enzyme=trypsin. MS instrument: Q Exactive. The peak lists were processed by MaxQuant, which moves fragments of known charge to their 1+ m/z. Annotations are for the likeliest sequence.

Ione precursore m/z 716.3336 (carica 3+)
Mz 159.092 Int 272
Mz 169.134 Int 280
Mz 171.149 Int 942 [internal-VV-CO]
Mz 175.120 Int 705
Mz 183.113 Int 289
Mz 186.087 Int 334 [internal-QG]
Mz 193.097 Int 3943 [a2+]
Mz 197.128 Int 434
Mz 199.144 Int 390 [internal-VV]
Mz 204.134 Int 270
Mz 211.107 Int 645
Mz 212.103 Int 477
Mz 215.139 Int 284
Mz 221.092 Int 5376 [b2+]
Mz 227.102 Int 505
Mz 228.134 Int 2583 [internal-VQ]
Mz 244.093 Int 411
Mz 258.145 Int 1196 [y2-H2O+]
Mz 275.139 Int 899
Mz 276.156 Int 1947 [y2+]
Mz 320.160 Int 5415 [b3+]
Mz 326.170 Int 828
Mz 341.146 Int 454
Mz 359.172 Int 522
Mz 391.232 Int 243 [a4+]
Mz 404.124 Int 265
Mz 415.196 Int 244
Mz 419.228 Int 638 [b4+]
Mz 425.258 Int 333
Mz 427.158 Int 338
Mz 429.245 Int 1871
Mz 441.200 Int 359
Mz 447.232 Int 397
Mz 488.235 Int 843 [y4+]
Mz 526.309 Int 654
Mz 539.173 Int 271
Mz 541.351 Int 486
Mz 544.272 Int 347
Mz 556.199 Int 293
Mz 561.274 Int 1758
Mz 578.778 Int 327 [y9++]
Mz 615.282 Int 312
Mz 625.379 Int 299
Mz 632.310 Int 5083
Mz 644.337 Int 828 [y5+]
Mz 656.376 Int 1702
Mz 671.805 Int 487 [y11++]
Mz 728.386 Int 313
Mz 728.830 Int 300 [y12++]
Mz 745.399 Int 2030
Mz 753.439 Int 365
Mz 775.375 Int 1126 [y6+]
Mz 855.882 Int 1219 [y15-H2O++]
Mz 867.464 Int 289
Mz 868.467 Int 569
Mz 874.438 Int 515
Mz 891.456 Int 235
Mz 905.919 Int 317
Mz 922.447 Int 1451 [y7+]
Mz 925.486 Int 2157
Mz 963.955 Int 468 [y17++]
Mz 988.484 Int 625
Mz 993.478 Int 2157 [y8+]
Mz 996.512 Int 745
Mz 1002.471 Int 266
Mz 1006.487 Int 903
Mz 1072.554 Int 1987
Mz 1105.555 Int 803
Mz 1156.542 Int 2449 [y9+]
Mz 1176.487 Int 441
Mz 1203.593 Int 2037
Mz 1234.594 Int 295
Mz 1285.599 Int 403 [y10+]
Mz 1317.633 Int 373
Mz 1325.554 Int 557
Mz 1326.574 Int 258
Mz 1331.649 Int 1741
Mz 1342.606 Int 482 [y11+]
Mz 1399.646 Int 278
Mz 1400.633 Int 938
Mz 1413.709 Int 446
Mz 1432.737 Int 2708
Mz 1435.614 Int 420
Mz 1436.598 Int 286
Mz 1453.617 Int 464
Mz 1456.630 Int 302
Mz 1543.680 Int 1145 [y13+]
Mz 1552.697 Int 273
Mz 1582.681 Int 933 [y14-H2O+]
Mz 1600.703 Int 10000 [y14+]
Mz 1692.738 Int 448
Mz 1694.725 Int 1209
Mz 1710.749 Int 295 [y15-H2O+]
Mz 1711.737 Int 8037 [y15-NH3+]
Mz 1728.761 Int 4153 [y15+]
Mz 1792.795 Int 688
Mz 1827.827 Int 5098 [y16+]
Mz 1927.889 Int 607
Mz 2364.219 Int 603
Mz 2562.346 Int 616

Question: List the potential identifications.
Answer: GYVVQGSNGEYAFMRPDEK
Probability: 0.99

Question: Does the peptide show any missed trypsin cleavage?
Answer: None present.